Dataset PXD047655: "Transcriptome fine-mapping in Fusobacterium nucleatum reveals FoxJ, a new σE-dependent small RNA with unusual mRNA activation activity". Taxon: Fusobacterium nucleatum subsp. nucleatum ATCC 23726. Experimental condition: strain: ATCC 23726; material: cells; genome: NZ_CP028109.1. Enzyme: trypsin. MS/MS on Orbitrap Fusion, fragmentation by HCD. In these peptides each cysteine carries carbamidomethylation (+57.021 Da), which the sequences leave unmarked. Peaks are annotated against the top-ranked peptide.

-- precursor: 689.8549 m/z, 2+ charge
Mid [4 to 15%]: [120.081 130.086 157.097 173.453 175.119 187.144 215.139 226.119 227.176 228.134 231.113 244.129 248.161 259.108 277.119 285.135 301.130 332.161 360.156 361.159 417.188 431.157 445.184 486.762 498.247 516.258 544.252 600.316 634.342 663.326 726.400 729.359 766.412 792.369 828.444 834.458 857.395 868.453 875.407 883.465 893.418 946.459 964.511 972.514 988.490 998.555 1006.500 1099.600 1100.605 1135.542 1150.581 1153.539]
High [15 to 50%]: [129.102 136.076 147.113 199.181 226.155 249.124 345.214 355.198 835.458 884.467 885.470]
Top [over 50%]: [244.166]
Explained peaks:
* 120.081 = imm(F)
* 129.102 = a2
* 130.086 = y1-NH3
* 136.076 = imm(Y)
* 147.113 = y1
* 157.097 = b2
* 187.144 = int TL-CO
* 215.139 = int TL
* 226.119 = b3-H2O
* 226.155 = y2-H2O
* 231.113 = int FT-H2O
* 244.129 = b3
* 244.166 = y2
* 249.124 = int FT
* 285.135 = int HF
* 301.130 = int YH
* 355.198 = y3-H2O
* 445.184 = int GSYH
* 486.762 = y8++
* 516.258 = a5
* 544.252 = b5
* 792.369 = b7
* 835.458 = y7
* 875.407 = b8-H2O
* 893.418 = b8
* 972.514 = y8
* 988.490 = b9-H2O
* 1006.500 = b9
* 1135.542 = b10
Proposed sequence: VGSYHFTTLEPK, 0.99
PTMs: none
Monoisotopic mass: 1377.6929 Da
Mass error: +1.7 ppm
Bonds covered: 9 of 11
Taxon: Fusobacterium nucleatum
Precursor neutral mass: 1377.695 Da
Residues the ladder does not order: V1-G2, F6-T7